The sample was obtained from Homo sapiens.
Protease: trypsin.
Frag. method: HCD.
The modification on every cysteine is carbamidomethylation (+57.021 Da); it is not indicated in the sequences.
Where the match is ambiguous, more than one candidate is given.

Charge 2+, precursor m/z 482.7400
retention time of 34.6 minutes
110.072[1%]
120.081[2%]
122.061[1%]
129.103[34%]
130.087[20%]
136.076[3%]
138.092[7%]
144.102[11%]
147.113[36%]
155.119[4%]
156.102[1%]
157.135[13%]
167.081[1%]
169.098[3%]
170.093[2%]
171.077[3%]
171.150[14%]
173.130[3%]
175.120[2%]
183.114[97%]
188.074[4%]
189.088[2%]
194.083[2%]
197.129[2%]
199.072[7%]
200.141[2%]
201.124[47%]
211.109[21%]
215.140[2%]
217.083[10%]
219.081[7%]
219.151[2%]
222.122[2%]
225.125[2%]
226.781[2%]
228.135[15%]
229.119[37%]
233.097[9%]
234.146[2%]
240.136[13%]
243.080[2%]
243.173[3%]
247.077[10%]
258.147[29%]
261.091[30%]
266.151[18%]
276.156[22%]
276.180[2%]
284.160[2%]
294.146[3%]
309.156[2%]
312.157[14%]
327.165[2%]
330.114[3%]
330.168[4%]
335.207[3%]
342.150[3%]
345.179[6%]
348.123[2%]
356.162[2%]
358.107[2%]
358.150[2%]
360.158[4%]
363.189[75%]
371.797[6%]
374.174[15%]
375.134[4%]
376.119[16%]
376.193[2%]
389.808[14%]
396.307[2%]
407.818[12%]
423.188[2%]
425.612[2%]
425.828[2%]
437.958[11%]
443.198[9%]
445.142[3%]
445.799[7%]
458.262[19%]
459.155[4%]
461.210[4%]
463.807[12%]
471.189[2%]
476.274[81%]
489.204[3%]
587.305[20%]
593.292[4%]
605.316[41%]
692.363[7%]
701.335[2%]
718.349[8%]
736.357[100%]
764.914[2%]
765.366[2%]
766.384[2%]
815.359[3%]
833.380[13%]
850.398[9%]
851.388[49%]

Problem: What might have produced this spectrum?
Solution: LN(deam)MELSEK (99%)

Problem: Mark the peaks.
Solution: 736.357: y6; 476.274: y4; 363.189: y3; 851.388: y7; 201.124: a2; 605.316: y5; 229.119: b2; 147.113: y1; 129.103: y1-H2O; 261.091: int. ME; 258.147: y2-H2O; 276.156: y2; 211.109: b2-H2O; 587.305: y5-H2O; 130.087: y1-NH3; 458.262: y4-H2O; 376.119: int. N(deam)ME; 374.174: int. MEL; 312.157: int. ELS-H2O; 833.380: y7-H2O; 247.077: int. N(deam)M; 217.083: int. SE; 233.097: int. ME-CO; 718.349: y6-H2O; 219.081: int. N(deam)M-CO; 199.072: int. SE-H2O; 345.179: y3-H2O; 461.210: a4; 330.168: int. ELS; 360.158: b3; 489.204: b4; 342.150: b3-H2O; 358.107: int. N(deam)ME-H2O; 471.189: b4-H2O; 243.080: int. ME-H2O; 189.088: int. SE-CO

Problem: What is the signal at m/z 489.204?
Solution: At m/z 489.204 the ion is b4, which denotes the first 4 residues (LNME), charge 1+.

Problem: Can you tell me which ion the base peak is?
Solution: The ion y6 accounts for m/z 736.357: the last 6 residues (MELSEK), charge 1+.

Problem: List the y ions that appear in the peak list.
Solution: y1, y2, y3, y4, y5, y6 and y7.